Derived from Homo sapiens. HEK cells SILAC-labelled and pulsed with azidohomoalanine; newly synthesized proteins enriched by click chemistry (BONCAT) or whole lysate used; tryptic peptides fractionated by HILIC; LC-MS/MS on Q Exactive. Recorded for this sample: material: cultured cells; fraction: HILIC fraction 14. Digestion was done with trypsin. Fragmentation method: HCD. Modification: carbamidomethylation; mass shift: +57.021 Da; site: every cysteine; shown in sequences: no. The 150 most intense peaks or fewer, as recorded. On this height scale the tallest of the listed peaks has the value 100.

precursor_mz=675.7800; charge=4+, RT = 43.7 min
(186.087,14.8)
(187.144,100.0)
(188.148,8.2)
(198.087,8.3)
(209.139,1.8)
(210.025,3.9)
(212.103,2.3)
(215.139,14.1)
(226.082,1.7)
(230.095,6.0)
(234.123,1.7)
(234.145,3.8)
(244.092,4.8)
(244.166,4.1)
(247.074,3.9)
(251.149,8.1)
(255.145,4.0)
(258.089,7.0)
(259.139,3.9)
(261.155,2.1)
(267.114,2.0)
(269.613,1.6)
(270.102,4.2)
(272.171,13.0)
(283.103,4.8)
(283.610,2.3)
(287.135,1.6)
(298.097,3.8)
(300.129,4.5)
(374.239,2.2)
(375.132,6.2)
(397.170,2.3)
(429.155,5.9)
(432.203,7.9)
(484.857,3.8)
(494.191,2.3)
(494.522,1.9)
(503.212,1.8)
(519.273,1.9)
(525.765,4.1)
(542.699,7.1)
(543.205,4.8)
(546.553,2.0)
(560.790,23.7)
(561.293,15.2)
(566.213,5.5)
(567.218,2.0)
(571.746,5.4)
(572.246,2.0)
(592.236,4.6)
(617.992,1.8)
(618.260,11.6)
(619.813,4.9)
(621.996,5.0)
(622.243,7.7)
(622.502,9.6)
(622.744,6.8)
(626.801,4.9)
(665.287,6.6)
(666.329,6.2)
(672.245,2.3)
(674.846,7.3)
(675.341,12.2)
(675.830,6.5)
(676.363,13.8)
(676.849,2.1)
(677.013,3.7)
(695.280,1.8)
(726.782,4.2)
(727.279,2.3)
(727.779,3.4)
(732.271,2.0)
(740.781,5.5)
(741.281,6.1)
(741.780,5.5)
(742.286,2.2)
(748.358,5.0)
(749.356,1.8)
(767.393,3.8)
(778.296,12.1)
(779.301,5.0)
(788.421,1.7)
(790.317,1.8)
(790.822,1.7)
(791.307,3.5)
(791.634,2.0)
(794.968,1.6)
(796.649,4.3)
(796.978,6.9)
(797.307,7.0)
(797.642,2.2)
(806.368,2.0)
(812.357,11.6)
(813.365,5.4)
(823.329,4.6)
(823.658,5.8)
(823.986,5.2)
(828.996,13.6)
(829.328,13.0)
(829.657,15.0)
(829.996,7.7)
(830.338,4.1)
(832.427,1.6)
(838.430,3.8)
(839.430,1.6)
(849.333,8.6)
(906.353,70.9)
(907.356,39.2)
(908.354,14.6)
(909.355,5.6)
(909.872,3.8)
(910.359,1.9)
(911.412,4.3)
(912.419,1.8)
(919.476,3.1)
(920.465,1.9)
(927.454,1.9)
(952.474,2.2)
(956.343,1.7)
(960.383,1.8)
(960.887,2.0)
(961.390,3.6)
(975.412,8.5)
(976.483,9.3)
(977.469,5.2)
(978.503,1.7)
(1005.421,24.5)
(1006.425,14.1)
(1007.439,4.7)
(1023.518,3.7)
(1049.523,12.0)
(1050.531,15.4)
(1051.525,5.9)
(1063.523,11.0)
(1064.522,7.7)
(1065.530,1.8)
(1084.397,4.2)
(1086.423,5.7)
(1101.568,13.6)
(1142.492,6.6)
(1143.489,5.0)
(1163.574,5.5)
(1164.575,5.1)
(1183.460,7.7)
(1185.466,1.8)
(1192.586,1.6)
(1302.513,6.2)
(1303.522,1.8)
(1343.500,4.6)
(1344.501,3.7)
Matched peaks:
ion	m/z
y2	272.171
y3	432.203
y5	618.260
y6	778.296
y7	849.333
y8	906.353
y9	1005.421
y9 2+	503.212
y10	1142.492
y10 2+	571.746
y11	1302.513
y15 2+	909.872
y16 2+	960.383
y20 3+	796.649
y21 3+	828.996
y21 4+	621.996
b2	215.139
y2-NH3	255.145
y20-H2O 2+	1185.466
a2	187.144
int(PC-CO)	230.095
int(PC)	258.089
int(CH-CO)	270.102
int(CH)	298.097
int(PCGN)	429.155
int(PCGNH)	566.213
a2 13C	188.148
int(PCGNH) 13C	567.218
y10 2+ 13C	572.246
y21 4+ 13C	622.243
y6 13C	779.301
y20 3+ 13C	796.978
y20 3+ 13C2	797.307
y20 3+ 13C3	797.642
y21 3+ 13C	829.328
y21 3+ 13C2	829.657
y21 3+ 13C3	829.996
y8 13C	907.356
y8 13C2	908.354
y8 13C3	909.355
y16 2+ 13C	960.887
y16 2+ 13C2	961.390
y9 13C	1006.425
y10 13C	1143.489
y11 13C	1303.522
Peptide: TLPCGNHTCEQVCHVGACGECPR isolated at M+1, probability 60% or TLPCGN[+0.9840]HTCEQVCHVGACGECPR, probability 30%
Taxon: Homo sapiens
Observed mass: 2699.091 Da (M+1 peak)